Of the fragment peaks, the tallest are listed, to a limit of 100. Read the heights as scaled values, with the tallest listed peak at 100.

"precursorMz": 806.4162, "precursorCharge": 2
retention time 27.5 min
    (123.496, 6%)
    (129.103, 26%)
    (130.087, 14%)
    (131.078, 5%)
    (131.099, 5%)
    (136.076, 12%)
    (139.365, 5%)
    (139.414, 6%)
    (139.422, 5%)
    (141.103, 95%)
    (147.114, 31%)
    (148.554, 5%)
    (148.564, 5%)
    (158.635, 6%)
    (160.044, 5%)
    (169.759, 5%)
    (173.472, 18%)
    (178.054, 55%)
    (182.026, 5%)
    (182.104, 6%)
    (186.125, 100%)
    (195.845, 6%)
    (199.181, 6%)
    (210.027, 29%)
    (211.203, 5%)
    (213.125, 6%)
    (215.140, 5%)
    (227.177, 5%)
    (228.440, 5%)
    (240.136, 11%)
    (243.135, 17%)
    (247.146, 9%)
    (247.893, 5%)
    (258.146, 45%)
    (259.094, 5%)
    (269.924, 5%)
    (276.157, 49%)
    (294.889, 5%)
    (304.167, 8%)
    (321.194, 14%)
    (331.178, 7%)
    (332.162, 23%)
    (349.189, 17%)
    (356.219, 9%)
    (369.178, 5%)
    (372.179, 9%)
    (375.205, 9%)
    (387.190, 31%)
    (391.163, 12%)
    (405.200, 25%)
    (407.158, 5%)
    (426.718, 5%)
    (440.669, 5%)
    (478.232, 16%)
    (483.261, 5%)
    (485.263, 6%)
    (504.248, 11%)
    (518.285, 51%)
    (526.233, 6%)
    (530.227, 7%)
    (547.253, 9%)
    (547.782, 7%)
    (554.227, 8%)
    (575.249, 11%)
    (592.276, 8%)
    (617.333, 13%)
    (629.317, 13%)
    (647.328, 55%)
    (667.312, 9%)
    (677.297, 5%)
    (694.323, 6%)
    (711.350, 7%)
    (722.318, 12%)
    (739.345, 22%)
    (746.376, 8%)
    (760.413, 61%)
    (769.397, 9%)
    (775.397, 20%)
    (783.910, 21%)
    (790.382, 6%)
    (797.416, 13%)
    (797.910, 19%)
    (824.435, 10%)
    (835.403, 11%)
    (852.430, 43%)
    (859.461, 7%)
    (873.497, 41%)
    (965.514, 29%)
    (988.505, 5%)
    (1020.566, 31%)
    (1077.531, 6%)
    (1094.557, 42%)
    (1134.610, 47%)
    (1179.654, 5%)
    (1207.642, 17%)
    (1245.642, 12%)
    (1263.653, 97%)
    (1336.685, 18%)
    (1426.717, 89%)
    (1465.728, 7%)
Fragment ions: y1-18 129.103, y1-17 130.087, Y immonium 136.076, y1 147.114, b1 186.125, internal II-28 199.181, internal IE-28 215.140, internal II 227.177, internal IE 243.135, y2-18 258.146, internal EE 259.094, y2 276.157, a2 321.194, b2-18 331.178, b2-17 332.162, b2 349.189, internal IIE 356.219, internal ELE 372.179, internal NFI 375.205, y3-18 387.190, internal ENF 391.163, y3 405.200, internal YEN 407.158, b6^2 426.718, b3 478.232, b7^2 483.261, internal IELE 485.263, internal ENFI 504.248, y4 518.285, b8^2 547.782, internal YENF 554.227, b4-17 575.249, b4 592.276, y5-18 629.317, y5 647.328, a5 711.350, b5-17 722.318, b5 739.345, y6 760.413, precursor-18^2 797.416, precursor-17^2 797.910, a6 824.435, b6-17 835.403, b6 852.430, y7 873.497, b7 965.514, y8 1020.566, b8-17 1077.531, b8 1094.557, y9 1134.610, a9 1179.654, b9 1207.642, y10-18 1245.642, y10 1263.653, b10 1336.685, y11 1426.717, b11 1465.728
Potential peptides:
1. [Carbamidomethyl]-KYENFIIELEEK - good, 85%
2. K[Carbamidomethyl]YENFIIELEEK - speculative, 5%
The fragments leave the site open.
Elemental formula: C74H114N16O24
Intensity explained: 74%
Cleavages seen: 11 of 11
Protein's organism: Kuenenia stuttgartiensis
Measured neutral mass: 1610.818 Da

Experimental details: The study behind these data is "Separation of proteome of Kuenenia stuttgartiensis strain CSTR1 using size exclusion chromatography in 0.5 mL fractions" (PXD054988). Origin (species): Candidatus Kuenenia stuttgartensis. The sample: run type: fraction series; strain: CSTR1; material: cell extract; extract: size exclusion fraction F18 (0.5 mL); fraction: F18. The protein sample was treated with trypsin for digestion. The instrument was Orbitrap Fusion, and the fragmentation method was HCD.